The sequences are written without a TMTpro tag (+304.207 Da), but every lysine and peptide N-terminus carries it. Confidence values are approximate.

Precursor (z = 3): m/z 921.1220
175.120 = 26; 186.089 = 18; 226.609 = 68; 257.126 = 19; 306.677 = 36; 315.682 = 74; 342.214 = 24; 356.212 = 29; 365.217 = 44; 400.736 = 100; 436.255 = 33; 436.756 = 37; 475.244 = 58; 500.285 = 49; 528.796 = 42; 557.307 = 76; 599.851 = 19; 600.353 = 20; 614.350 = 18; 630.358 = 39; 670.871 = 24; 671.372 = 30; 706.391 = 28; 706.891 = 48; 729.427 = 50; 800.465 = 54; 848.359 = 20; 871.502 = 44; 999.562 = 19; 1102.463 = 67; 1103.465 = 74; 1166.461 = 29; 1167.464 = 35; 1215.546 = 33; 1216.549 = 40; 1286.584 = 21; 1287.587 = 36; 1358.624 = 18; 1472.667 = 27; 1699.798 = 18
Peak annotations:
175.12 y1
186.09 internal QG
257.13 internal AQG
306.68 b3-H2O 2+
315.68 b3 2+
356.21 b4-H2O 2+
365.22 b4 2+
400.74 b5 2+
436.26 b6 2+
436.76 b6 2+ M+1
475.24 y3
500.29 b7 2+
528.80 b8 2+
557.31 b9 2+
630.36 b3
670.87 b11 2+
671.37 b11 2+ M+1
706.39 b12 2+
729.43 b4
800.47 b5
848.36 y6
871.50 b6
999.56 b7
1102.46 y9-CH4SO
1103.47 y9-CH4SO M+1
1166.46 y9
1167.46 y9 M+1
1215.55 y10-CH4SO
1216.55 y10-CH4SO M+1
1286.58 y11-CH4SO
Top candidate: SHTVAAQGGINAALGNM[Oxidation]EEDNWR
Conf.: firm, 99%
Modified residues: oxidation on M17
Precursor error: +8.4 ppm
Share of listed intensity explained: 81%
From protein: Succinate dehydrogenase [ubiquinone] flavoprotein subunit, mitochondrial (Sdha, Q8K2B3)
Protein positions: 98-120
Species: Mus musculus

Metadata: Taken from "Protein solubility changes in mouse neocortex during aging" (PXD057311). The sample was prepared from Mus musculus. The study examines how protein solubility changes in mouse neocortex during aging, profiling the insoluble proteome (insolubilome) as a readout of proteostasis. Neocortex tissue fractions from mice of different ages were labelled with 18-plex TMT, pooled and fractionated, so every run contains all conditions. Recorded for this sample: run type: fraction series; material: neocortex; fraction: basic pH fraction 54. Peptides were generated by digestion with trypsin. Note that the data were acquired on Orbitrap Exploris 480 with HCD fragmentation.